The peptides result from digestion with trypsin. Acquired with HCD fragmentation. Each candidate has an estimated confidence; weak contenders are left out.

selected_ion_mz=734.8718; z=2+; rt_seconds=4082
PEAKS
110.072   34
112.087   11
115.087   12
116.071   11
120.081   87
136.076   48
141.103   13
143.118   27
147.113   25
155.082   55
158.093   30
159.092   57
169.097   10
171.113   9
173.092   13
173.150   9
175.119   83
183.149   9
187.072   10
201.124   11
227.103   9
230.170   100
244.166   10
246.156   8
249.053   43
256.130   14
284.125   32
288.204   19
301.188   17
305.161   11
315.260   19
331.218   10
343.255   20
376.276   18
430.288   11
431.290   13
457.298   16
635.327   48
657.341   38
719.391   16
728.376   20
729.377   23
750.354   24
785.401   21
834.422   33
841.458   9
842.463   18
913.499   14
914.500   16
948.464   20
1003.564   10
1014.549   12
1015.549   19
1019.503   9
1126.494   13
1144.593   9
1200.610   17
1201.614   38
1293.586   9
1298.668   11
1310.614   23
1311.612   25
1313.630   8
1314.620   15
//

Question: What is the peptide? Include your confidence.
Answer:
* (tmt)-LNFDDNAQFR	confident

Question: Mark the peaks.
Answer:
m/z 112.087: R-NH3 immonium
m/z 120.081: F immonium
m/z 158.093: y1-NH3
m/z 175.119: y1
m/z 230.170: cleaved tag
m/z 305.161: y2-NH3
m/z 315.260: a1
m/z 343.255: b1
m/z 457.298: b2
m/z 635.327: y5
m/z 719.391: b4
m/z 750.354: y6
m/z 834.422: b5
m/z 948.464: b6
m/z 1019.503: b7
m/z 1126.494: y9

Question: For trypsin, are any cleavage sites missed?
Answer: None present.

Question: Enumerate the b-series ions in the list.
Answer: b1, b2, b4, b5, b6 and b7.